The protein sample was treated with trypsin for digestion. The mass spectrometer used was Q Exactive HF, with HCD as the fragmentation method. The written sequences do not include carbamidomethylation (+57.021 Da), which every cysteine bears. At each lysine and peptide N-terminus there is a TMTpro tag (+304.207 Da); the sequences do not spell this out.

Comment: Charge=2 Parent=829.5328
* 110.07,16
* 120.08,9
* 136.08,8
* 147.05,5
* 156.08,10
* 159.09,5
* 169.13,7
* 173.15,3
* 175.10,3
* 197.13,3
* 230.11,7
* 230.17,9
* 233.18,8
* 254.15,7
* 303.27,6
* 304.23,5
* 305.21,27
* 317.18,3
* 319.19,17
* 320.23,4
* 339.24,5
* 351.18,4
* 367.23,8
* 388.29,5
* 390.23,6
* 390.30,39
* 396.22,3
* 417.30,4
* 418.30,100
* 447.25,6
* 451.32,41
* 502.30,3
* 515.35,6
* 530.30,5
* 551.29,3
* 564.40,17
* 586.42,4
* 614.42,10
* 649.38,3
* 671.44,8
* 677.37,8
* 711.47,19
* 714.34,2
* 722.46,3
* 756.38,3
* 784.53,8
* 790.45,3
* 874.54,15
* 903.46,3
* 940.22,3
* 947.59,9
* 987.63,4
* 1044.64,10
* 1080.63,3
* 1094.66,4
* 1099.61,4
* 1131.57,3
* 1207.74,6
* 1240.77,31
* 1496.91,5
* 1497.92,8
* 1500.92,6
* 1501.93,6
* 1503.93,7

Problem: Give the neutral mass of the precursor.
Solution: M = (m/z − 1.00728) × 2 = 1657.051 Da.

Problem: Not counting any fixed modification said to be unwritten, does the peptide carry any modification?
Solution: None to report.

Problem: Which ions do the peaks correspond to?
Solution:
451.32,y1
564.40,y2
711.47,y3
874.54,y4
987.63,y5
1044.64,y6
1240.77,y8
418.30,b1
515.35,b2
614.42,b3
671.44,b4
784.53,b5
947.59,b6
1094.66,b7
1207.74,b8
390.30,a1
586.42,a3
169.13,int. PV-28
197.13,int. PV
254.15,int. PVG
367.23,int. PVGL
530.30,int. PVGLY
677.37,int. PVGLYF
120.08,imm. F
136.08,imm. Y
305.21,tag ion

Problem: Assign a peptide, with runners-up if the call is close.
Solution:
- LPVGLYFIK, probability 0.99

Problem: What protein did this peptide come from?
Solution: Integrin alpha-4 (ITGA4, P13612), residues 679 to 687.

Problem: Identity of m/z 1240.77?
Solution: The ion y8 gives the peak at m/z 1240.77; it corresponds to the last 8 residues (PVGLYFIK), charge 1+.